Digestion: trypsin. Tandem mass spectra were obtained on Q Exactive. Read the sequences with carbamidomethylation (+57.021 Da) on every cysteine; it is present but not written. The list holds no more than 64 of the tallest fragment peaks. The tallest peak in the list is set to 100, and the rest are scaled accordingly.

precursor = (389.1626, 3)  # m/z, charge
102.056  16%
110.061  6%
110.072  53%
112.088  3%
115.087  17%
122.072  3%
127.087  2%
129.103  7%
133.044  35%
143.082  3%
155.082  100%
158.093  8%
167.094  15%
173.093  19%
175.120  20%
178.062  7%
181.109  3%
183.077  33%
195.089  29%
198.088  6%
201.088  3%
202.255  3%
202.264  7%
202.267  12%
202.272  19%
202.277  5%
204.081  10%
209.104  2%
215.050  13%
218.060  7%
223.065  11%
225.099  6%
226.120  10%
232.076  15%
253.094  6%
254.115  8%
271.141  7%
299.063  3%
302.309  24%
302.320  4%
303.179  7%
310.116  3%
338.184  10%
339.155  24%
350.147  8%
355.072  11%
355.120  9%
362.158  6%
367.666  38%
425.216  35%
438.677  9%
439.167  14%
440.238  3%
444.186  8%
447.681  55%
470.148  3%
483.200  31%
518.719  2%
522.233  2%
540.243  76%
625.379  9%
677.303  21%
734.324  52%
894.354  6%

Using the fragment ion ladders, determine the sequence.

The precursor sits at m/z 389.1626 with charge 3+, so the neutral mass is 1164.466 Da.

y series (read from the C-terminus; start 19.018, water plus a proton):
y1 175.120: +156.102 = R
y2 338.184: +163.064 = Y
y3 425.216: +87.032 = S
y4 540.243: +115.027 = D
y5 677.303: +137.060 = H
y6 734.324: +57.021 = G
y7 894.354: +160.030 = C(+57.02)
From the last y ion up to MH+: 271.12 = perhaps D + R (order unknown)

So far the sequence reads {271.12}CGHDSYR, with masses in place of the unread parts.

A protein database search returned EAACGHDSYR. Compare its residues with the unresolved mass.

EAA weighs 271.117, for the gap of 271.12.
Peptide mass: 1164.462 Da (calculated).

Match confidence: almost certain
Annotated peaks: {"102.056": "a1", "110.072": "H immonium", "112.088": "R-NH3 immonium", "115.087": "AA-CO internal", "133.044": "C(cam) immonium", "143.082": "AA internal", "158.093": "y1-NH3", "167.094": "GH-CO internal", "173.093": "a2", "175.120": "y1", "183.077": "b2-H2O", "195.089": "GH internal", "201.088": "b2", "204.081": "AC-CO internal", "218.060": "CG internal", "225.099": "HD-CO internal", "232.076": "AC internal", "253.094": "HD internal", "254.115": "b3-H2O", "310.116": "GHD internal", "338.184": "y2", "339.155": "y5^2+", "355.120": "CGH internal", "367.666": "y6^2+", "425.216": "y3", "438.677": "y7-H2O^2+", "439.167": "y7-NH3^2+", "447.681": "y7^2+", "470.148": "CGHD internal", "483.200": "y8^2+", "518.719": "y9^2+", "522.233": "y4-H2O", "540.243": "y4", "677.303": "y5", "734.324": "y6", "894.354": "y7"}